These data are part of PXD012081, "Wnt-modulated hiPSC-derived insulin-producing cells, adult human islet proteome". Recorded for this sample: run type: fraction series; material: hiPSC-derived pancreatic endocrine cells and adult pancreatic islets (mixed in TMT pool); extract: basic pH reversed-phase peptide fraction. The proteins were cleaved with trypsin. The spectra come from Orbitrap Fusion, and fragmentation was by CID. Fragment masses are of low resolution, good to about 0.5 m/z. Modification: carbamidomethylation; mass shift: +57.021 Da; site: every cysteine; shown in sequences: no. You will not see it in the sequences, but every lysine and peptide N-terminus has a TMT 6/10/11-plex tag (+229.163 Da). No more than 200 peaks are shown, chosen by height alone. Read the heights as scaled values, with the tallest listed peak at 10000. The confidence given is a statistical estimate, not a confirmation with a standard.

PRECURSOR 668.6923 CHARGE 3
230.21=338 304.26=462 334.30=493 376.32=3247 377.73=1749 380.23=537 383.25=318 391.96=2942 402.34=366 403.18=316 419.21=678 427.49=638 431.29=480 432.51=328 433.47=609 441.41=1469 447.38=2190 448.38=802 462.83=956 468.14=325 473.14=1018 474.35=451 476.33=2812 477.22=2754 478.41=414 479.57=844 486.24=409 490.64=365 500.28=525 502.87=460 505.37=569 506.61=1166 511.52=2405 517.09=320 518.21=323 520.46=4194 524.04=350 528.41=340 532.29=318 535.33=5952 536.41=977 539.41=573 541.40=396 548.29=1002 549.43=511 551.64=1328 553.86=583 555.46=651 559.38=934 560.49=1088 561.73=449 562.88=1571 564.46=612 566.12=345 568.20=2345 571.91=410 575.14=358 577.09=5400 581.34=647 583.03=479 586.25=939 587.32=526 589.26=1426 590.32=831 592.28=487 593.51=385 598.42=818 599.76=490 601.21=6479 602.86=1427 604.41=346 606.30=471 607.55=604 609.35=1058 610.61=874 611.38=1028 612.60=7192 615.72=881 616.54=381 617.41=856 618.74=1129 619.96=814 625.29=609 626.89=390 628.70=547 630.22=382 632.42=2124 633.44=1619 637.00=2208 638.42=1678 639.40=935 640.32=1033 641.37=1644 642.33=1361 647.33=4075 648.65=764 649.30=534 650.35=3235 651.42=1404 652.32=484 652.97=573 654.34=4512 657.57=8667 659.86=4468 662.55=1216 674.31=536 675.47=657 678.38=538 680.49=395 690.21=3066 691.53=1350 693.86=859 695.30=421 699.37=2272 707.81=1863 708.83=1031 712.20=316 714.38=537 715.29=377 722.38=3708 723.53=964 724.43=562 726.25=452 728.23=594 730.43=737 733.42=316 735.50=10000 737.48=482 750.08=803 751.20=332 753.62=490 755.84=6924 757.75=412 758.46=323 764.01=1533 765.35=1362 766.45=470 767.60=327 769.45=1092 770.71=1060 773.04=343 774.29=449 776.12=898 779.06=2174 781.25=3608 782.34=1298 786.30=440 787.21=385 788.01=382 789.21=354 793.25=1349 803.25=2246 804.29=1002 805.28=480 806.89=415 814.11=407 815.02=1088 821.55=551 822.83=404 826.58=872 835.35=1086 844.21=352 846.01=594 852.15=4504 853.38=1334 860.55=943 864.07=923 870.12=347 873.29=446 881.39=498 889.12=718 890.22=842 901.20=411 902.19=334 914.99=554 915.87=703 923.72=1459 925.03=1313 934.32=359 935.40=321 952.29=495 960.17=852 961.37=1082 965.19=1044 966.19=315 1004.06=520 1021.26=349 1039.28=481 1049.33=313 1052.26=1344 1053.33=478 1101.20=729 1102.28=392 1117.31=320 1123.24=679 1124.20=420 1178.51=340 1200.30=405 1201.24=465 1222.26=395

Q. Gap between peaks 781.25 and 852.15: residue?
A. Gap of 70.90 observed, consistent with residue mass 71.04 for alanine (A).

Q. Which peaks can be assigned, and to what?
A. 535.33 [y4] | 650.35 [y5] | 781.25 [y6] | 852.15 [y7] | 391.96 [b5^2+] | 441.41 [b6^2+] | 520.46 [b8^2+] | 577.09 [b9^2+] | 612.60 [b10^2+] | 735.50 [b12^2+] | 779.06 [b13^2+] | 835.35 [y7-NH3 or b14^2+] | 536.41 [y4 isotope] | 651.42 [y5 isotope]

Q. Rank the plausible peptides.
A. RLGPEVASLAMDSLCR
Conf.: high, 99%

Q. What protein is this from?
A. Protoporphyrinogen oxidase (PPOX, P50336), residues 153 to 168.

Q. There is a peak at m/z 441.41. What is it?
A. The peak at m/z 441.41 is b6^2+: the first 6 residues (RLGPEV), charge 2+.

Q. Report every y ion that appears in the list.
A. y4, y5, y6 and y7.

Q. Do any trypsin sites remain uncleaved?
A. Yes, 1: after R1.